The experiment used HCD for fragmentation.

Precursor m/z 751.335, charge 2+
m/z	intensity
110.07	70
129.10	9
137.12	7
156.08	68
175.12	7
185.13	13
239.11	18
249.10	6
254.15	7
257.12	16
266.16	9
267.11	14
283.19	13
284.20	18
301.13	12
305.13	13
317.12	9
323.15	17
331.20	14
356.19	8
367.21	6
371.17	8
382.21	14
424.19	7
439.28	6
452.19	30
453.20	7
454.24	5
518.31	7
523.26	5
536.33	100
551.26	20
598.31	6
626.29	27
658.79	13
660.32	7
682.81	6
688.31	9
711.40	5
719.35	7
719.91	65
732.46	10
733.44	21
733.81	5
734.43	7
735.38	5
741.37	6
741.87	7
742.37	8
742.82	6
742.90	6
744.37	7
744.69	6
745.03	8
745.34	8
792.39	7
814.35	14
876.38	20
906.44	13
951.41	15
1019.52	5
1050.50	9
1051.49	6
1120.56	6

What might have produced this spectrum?
GQHEVHGMPSANTH (0.99)

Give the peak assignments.
110.07: immonium H, 156.08: y1, 239.11: y2-H2O, 249.10: int(HE-H2O), 257.12: y2, 267.11: int(HE), 305.13: b3-H2O, 323.15: b3, 371.17: y3, 424.19: y4-H2O, 452.19: b4, 523.26: a5, 551.26: b5, 626.29: y6, 658.79: y12²⁺, 660.32: a6, 688.31: b6, 742.82: p-NH3²⁺, 745.34: b7, 814.35: y8, 876.38: b8, 951.41: y9